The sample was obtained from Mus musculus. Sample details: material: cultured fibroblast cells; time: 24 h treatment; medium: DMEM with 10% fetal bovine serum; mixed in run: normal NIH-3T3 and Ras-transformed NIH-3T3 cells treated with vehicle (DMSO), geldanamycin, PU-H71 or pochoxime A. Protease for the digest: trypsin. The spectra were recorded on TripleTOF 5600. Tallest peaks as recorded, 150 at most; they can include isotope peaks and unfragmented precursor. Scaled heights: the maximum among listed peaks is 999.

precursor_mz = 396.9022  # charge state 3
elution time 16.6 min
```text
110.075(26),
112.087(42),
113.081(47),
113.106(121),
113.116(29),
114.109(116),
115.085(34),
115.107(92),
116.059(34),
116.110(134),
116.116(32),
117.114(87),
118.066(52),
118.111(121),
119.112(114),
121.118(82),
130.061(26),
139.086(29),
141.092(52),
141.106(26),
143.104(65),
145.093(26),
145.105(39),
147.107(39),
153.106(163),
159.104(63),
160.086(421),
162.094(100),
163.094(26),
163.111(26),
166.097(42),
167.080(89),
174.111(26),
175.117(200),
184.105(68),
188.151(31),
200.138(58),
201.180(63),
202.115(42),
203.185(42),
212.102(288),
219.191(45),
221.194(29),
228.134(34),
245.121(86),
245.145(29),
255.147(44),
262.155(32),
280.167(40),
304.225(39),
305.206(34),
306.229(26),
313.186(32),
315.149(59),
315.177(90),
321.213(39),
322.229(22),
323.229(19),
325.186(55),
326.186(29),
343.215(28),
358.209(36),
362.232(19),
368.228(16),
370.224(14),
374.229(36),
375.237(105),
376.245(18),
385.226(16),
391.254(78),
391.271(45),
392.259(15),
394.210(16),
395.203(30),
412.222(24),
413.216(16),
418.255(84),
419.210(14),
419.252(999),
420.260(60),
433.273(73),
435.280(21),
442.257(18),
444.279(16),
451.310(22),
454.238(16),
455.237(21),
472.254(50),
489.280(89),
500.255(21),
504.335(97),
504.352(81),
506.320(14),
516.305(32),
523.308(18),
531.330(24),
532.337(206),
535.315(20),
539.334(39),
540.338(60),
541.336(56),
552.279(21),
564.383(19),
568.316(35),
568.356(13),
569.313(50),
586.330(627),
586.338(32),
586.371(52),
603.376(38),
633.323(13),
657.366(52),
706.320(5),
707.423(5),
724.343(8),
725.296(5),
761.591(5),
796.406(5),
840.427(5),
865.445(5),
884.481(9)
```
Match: [+304.2054]-NIAPNISR
Conf.: secure, 99%
Molecular formula: C44[13C]7H89N16[15N]O15
Calculated mass: 1187.6929 Da
Precursor error: -6.8 ppm
Taxon: Mus musculus
Measured neutral mass: 1187.685 Da
Residues the ladder does not order: none
Fragment annotation: 419.252 = b1; 586.330 = y5; 212.102 = internal-PN; 532.337 = b2; 175.117 = y1; 116.110 = tag reporter; 118.111 = tag reporter; 113.106 = tag reporter; 114.109 = tag reporter; 119.112 = tag reporter; 375.237 = y3; 115.107 = tag reporter; 489.280 = y4; 117.114 = tag reporter; 245.121 = y2-NH3; 121.118 = tag reporter; 504.352 = a2; 391.254 = a1; 200.138 = internal-NI-CO; 325.186 = internal-PNI; 657.366 = y6; 472.254 = y4-NH3; 569.313 = y5-NH3; 112.087 = R-NH3 immonium; 603.376 = b3; 358.209 = y3-NH3; 568.316 = y5-H2O; 228.134 = internal-NI; 586.338 = b3-NH3; 262.155 = y2; 116.116 = tag reporter; 113.116 = tag reporter; 245.145 = y4²⁺; 392.259 = a1 M+1